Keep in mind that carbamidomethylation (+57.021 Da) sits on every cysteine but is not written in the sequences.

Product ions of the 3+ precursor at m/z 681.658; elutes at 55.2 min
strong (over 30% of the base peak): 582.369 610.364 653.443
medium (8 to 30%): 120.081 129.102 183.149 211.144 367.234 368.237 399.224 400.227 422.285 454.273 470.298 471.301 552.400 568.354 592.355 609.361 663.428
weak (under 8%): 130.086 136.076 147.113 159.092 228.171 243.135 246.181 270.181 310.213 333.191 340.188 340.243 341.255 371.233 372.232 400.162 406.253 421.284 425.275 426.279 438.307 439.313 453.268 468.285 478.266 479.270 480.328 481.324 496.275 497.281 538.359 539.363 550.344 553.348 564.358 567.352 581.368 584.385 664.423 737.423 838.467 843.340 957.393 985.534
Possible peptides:
  FDHWEQNTFTSKFEVK - fairly high
PTMs: none | Formula: C95H131N23O28 | Theoretical neutral mass: 2041.9534 Da | Backbone bonds with an ion: 8 of 15 | From protein: Complement component c3b, tandem duplicate 1 (LOC127354096, A0A8C4GSL5) | Measured neutral mass: 2041.952 Da | Residues whose order the peaks leave open: F1-H3, W4-Q6, S11-E14
Ions assigned:
ion	m/z
y1	147.113
y2	246.181
y6	737.423
y7	838.467
y8	985.534
b3	400.162
b6	843.340
b7	957.393
y1-H2O	129.102
y1-NH3	130.086
y2-H2O	228.171
immonium F	120.081
immonium W	159.092

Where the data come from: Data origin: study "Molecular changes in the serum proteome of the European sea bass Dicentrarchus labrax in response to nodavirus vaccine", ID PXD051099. Biological source: Dicentrarchus labrax. Conditions of this sample: material: blood serum. Proteins were digested with trypsin. The peptides were measured on Orbitrap Exploris 480.